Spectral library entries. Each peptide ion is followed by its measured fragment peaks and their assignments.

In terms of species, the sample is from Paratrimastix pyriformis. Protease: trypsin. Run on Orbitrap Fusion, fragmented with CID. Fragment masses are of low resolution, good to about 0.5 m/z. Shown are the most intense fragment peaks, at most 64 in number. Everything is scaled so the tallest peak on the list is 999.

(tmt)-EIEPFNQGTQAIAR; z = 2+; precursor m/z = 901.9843
331.3 59 a1
358.2 13
359.2 222 b1 or y3
430.2 15
444.3 60 a2
471.3 14
472.3 155 b2
544.3 13
558.4 17 y5
573.2 116 a3
583.5 11
600.1 15
601.3 505 b3
602.3 44 b3 13C
614.4 14
623.3 13
659.3 14
669.8 12
678.2 13
698.3 17
705.3 18
714.1 31
716.4 69 y7
722.8 82 y13 2+
817.5 24 a5
827.3 30
844.3 51 y8
845.4 66 b5
862.5 11
870.8 23
871.5 15
880.0 64
880.8 27
883.8 10
884.6 32
893.4 278
894.8 15
941.7 19
958.5 59 y9
959.6 75 b6
1087.7 52
1105.8 36 y10
1144.6 15 b8
1184.8 12
1185.8 43 y11-NH3
1202.9 999 y11
1205.3 15
1245.7 25 b9
1313.9 37 y12-H2O
1314.8 12 y12-H2O 13C
1331.9 251 y12
1373.8 30 b10
1444.9 213 y13 or b11
1446.1 22
1557.9 33 b12
1573.9 48
1628.9 40 b13
1630.9 17
1645.0 30
1645.9 50
1647.0 24
1648.0 127
1649.0 79
1650.3 19
Probability: 99%

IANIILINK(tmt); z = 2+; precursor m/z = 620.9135
230.4 20
299.2 98 b3
341.2 21
367.1 48
369.9 180
375.5 18
376.3 210 y1
377.1 23 y1 13C
384.3 98 a4
395.3 42 b4-NH3
412.3 235 b4
454.3 20
463.4 25
473.3 42 y2-NH3
480.2 40
483.0 53
489.7 65
490.4 999 y2
491.3 52 y2 13C
497.4 81 a5
508.3 202 b5-NH3
509.4 18 b5-NH3 13C
525.4 431 b5
526.6 21
528.8 34
542.2 18
547.2 42
548.1 22
550.4 21
555.2 30
555.9 69
567.3 24
576.4 20
586.4 39 y3-NH3
588.2 28
588.9 376
590.5 24
593.4 44
598.3 42
599.6 22
603.5 928 y3
609.1 53
610.4 46
612.2 457 precursor-H2O 2+
614.8 20
638.4 364 b6
639.4 22 b6 13C
657.0 19
699.4 44
716.5 727 y4
723.5 26 a7
734.6 410
738.4 23
751.5 359 b7
752.3 24 b7 13C
812.5 19 y5-NH3
829.6 344 y5
830.9 22
848.6 53 b8-NH3
865.7 116 b8
896.5 33
942.6 22 y6
1122.6 32
1123.6 33
Probability: 99%

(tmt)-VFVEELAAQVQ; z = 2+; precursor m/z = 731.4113
246.2 77 y2
271.2 20
356.2 15
374.3 48 y3
376.3 34
445.2 42 y4
473.7 74
509.3 211
510.3 16
516.2 38 y5
544.9 307
546.0 24
547.2 16
553.0 27
566.4 15
576.6 20
582.8 17
586.3 46
587.8 17
601.7 16
608.8 160
629.2 15
644.2 35
646.3 16
656.2 15
658.3 999
659.2 86
660.2 21
667.9 15
681.8 16
683.0 26
685.2 16
704.2 19
709.8 18
712.3 22
713.4 50
714.3 34
719.7 82
722.3 23
758.8 16
767.2 18
770.8 33
779.9 16
782.2 16
803.7 25
811.3 15
815.3 22
821.4 24
823.8 19
833.4 39 b5
859.6 43
860.6 25
864.1 19
886.7 16
890.8 23
893.0 22
903.6 15
946.5 89 b6
1017.6 94 b7
1019.3 19
1088.8 113 b8
1216.8 150 b9
1217.6 24 b9 13C
1315.9 76 b10
Probability: 99%